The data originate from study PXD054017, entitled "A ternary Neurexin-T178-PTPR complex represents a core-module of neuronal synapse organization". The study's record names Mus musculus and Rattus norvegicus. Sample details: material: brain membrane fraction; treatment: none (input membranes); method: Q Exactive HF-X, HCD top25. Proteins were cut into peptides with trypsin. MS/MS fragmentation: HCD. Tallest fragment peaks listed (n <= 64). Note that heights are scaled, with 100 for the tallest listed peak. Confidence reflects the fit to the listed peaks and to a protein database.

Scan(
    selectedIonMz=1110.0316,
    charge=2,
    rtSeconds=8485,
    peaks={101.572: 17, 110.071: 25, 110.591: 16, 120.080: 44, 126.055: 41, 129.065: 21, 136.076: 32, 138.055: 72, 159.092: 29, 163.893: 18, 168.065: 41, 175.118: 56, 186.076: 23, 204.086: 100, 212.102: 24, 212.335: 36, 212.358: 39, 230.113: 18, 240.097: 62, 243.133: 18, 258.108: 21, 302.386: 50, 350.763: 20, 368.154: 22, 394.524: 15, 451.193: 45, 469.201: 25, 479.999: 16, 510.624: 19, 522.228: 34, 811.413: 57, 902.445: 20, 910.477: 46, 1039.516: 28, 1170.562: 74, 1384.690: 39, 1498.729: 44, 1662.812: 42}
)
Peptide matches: {"EQQTAYNTLMEVSASMLFR": 0.90}
Mods: none
Molecular formula: C95H151N25O32S2
Calculated monoisotopic mass: 2218.0398 Da
Error: +4.0 ppm
Explained intensity: 42%
Observed mass: 2218.049 Da
Order not shown by the fragments: E1-Q2, Q3-Y6, T8-L9, S13-F18
Fragment assignments: 120.08 [immonium F], 136.08 [immonium Y], 175.12 [y1+], 230.11 [a2+], 240.10 [b2-H2O+], 258.11 [b2+], 368.15 [b3-H2O+], 469.20 [b4-H2O+], 811.41 [y7+], 910.48 [y8+], 1039.52 [y9+], 1170.56 [y10+], 1384.69 [y12+], 1498.73 [y13+]